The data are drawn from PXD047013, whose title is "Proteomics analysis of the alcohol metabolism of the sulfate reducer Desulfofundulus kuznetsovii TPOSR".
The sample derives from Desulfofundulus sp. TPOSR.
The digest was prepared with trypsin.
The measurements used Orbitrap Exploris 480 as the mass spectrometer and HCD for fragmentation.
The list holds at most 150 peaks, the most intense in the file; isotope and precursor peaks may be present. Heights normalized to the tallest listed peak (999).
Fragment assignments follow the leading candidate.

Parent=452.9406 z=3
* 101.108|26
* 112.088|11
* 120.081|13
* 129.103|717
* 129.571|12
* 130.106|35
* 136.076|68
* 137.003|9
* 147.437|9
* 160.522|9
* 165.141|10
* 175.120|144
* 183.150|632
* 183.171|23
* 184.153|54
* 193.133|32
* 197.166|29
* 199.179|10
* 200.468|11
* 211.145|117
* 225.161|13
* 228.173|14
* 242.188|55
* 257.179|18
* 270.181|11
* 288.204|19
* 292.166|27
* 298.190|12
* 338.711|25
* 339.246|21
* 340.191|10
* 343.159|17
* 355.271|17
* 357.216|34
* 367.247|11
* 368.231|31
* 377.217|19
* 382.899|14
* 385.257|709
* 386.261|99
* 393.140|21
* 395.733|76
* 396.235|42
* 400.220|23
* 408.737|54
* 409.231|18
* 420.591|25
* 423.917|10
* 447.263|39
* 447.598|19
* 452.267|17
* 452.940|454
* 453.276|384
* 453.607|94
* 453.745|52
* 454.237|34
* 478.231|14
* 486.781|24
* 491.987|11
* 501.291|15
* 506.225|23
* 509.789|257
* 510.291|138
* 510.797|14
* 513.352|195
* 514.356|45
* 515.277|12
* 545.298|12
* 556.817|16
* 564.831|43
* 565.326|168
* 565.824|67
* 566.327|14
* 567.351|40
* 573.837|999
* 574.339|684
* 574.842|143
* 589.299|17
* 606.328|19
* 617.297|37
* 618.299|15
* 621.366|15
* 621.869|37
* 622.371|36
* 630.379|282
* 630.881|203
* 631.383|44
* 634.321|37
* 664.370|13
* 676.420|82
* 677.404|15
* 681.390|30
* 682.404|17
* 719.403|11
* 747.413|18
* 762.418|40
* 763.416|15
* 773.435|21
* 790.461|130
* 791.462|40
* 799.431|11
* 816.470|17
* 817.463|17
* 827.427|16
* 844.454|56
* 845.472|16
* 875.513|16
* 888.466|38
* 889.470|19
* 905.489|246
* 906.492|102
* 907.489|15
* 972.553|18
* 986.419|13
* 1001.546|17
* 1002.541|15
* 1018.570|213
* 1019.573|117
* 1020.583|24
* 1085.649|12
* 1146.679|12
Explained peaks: 573.837 is y9^2, 385.257 is y3, 574.339 is y9^2 iso1, 183.150 is a2, 452.940 is precursor^3, 453.276 is precursor^3 iso1, 630.379 is y10^2, 509.789 is y8^2, 905.489 is y7, 1018.570 is y8, 630.881 is y10^2 iso1, 513.352 is y4, 565.326 is y9-NH3^2, 175.120 is y1, 574.842 is y9^2 iso2, 510.291 is y8^2 iso1, 790.461 is y6, 211.145 is b2, 1019.573 is y8 iso1, 906.492 is y7 iso1, 386.261 is y3 iso1, 453.607 is precursor^3 iso2, 676.420 is y5, 395.733 is y6^2, 136.076 is imm(Y), 565.824 is y9-NH3^2 iso1, 844.454 is b7, 242.188 is int(IK), 184.153 is a2 iso1, 514.356 is y4 iso1, 631.383 is y10^2 iso2, 564.831 is y9-H2O^2, 396.235 is y6^2 iso1, 567.351 is b5, 791.462 is y6 iso1, 447.263 is precursor-NH3^3, 888.466 is y7-NH3, 621.869 is y10-NH3^2, 622.371 is y10-NH3^2 iso1, 357.216 is int(KLD), 193.133 is y3^2, 368.231 is y3-NH3, 681.390 is b6, 292.166 is int(YK), 101.108 is imm(K), 338.711 is y5^2, 420.591 is y10^3, 1020.583 is y8 iso2, 486.781 is b8^2, 506.225 is int(LDNY), 393.140 is int(DNY), 773.435 is y6-NH3, 288.204 is y2, 447.598 is precursor-NH3^3 iso1, 889.470 is y7-NH3 iso1, 972.553 is b8, 257.179 is y4^2, 355.271 is int(IKL), 1001.546 is y8-NH3, 343.159 is int(LDN), 827.427 is b7-NH3, 907.489 is y7 iso2, 1002.541 is y8-NH3 iso1, 510.797 is y8^2 iso2, 566.327 is y9-NH3^2 iso2, 664.370 is b6-NH3, 1146.679 is y9, 112.088 is imm(R-NH3), 367.247 is y3-H2O
Proposed peptide: PIKLDNYKPLR (confidence 99%)
Mods: none; Elemental formula: C63H105N17O16; Precursor error: +5.5 ppm; Bond coverage: 10 of 10; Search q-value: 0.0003; Precursor neutral mass: 1355.800 Da; Order not shown by the fragments: none